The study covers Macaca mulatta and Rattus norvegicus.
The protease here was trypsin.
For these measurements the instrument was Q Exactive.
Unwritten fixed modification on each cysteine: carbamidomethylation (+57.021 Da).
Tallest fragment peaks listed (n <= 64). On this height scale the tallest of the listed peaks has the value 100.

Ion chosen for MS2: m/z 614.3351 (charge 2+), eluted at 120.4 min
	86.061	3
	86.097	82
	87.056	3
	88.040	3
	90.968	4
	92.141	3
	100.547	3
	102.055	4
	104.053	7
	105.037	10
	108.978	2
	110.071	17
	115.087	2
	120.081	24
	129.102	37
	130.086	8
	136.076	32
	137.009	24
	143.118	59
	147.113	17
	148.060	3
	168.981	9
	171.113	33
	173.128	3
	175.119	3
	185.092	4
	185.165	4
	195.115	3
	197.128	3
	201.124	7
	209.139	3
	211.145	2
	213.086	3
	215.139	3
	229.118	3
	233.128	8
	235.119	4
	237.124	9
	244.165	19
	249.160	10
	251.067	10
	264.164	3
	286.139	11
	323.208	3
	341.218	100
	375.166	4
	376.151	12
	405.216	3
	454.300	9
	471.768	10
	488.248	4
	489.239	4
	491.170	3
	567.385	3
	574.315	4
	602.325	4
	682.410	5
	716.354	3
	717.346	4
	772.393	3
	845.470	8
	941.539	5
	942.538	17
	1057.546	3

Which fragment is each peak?
y1 +K: 147.11
y2 +P: 244.17
y3 +P: 341.22
y4 +L: 454.30
y5 +I: 567.39
y6 +N(+0.98): 682.41
y7 +Y: 845.47
y8 +P: 942.54
y8++: 471.77
y9 +D: 1057.55
b2 +GL: 171.11
b3 +D: 286.14
y1-H2O: 129.10
y1-NH3: 130.09
y3-H2O: 323.21
a2: 143.12
internal-DP-CO: 185.09
internal-LD-CO: 201.12
internal-LP: 211.15
internal-DP: 213.09
internal-LD: 229.12
internal-DPY: 376.15
imm(L/I): 86.10
imm(D): 88.04
imm(Y): 136.08

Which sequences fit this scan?
GLDPYN(+0.98)ILPPK [0.99]

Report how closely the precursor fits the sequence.
The computed m/z is 614.3346; the error is therefore +0.8 ppm.

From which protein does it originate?
Cytochrome c oxidase subunit 5B, mitochondrial (LOC707227, A0A5F8A157, Macaca mulatta), residues 111 to 121; number of other genes with the same peptide: 2.

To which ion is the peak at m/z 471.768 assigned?
What appears at m/z 471.768 is y8++, namely the last 8 residues (PYNILPPK), charge 2+.

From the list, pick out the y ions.
y1, y2, y3, y4, y5, y6, y7, y8 and y9.